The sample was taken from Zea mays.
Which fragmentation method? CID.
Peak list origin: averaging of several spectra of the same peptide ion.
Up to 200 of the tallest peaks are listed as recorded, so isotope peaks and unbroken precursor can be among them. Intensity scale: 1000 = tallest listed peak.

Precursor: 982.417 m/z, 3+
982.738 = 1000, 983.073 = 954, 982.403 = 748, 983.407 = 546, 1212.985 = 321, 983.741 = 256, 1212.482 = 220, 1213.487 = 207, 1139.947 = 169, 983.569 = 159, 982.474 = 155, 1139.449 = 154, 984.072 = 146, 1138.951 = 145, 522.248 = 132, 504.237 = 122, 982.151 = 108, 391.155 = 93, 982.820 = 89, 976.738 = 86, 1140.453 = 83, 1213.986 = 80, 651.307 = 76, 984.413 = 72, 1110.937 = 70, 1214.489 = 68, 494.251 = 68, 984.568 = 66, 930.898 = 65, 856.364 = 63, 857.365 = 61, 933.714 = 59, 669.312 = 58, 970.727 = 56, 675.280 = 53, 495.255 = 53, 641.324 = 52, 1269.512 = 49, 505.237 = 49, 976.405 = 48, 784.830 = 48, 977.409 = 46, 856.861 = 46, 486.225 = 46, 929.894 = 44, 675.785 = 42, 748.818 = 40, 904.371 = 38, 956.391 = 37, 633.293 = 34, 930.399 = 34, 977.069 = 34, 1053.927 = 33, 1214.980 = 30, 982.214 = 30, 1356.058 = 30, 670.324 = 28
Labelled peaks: 675.280: y15++, 748.818: y16++ +F, 856.364: y19++ +GSA, 929.894: y20++ +F, 1138.951: y24++, 1212.482: y25++ +F, 1356.058: y28++ +SSI, 904.371: y28+++, 522.248: b5, 669.312: b6 +F, 956.391: b9 +GDD, 391.155: b4-H2O, 504.237: b5-H2O, 651.307: b6-H2O, 1269.512: b26-H2O++, 494.251: a5, 641.324: a6, 976.405: parent-H2O+++, 982.403: parent+++, 505.237: b5-H2O iso1, 670.324: b6 iso1, 675.785: y15++ iso1, 856.861: y19++ iso1, 857.365: y19++ iso2, 930.399: y20++ iso1, 930.898: y20++ iso2, 976.738: parent-H2O+++ iso1, 977.069: parent-H2O+++ iso2, 977.409: parent-H2O+++ iso3, 982.738: parent+++ iso1, 983.073: parent+++ iso2, 983.407: parent+++ iso3, 1139.449: y24++ iso1, 1139.947: y24++ iso2, 1140.453: y24++ iso3, 1212.985: y25++ iso1, 1213.487: y25++ iso2, 1213.986: y25++ iso3
Potential peptides:
1. FSSSIFGDDMFGSAFGGGGPDGHGMHTGGR (confidence 0.90)
Formula: C126H177N37O42S2; Calculated monoisotopic mass: 2944.2293 Da